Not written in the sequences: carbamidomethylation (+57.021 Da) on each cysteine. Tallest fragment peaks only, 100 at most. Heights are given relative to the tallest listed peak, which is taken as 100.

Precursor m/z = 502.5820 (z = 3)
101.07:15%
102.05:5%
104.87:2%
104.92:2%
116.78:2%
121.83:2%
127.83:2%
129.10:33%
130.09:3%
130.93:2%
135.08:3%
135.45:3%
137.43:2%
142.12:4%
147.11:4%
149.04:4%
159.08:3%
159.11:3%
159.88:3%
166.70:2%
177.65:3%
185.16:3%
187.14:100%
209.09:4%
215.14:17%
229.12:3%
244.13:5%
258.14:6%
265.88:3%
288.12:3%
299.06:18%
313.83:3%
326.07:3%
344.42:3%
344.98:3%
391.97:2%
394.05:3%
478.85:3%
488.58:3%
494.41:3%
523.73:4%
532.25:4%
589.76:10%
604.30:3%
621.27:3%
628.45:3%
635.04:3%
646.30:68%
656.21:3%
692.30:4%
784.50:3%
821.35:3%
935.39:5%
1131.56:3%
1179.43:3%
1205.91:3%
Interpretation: TIIDKNEAEESEK 0.99
Modifications: none; Molecular formula: C62H104N16O27; Calculated mass: 1504.7257 Da; Precursor mass error: -1.0 ppm; Explained intensity: 67%; Cleavages seen: 8 of 12; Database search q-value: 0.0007; Protein match: Apoptosis regulator proteins, Bcl-2 family protein (Bma-ced-9.2, A0A0K0JJQ2); Order not fixed by the main ion series: T1-I2, E9-E12
What each peak is: 147.11 (y1) | 621.27 (y5) | 692.30 (y6) | 821.35 (y7) | 935.39 (y8) | 532.25 (y9^2) | 589.76 (y10^2) | 646.30 (y11^2) | 215.14 (b2) | 129.10 (y1-18) | 130.09 (y1-17) | 258.14 (y2-18) | 523.73 (y9-17^2) | 187.14 (a2) | 229.12 (ID internal) | 244.13 (DK internal) | 102.05 (immonium E)

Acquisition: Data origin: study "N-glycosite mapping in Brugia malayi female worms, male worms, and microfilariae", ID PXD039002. The sample material stems from Brugia malayi. The sample: material: whole worms; time: adult female; treatment: PNGase F deglycosylation in 18O water; extract: total tryptic peptides (no enrichment). For digestion, trypsin was used. For these measurements the instrument was Q Exactive and fragmentation was done by HCD.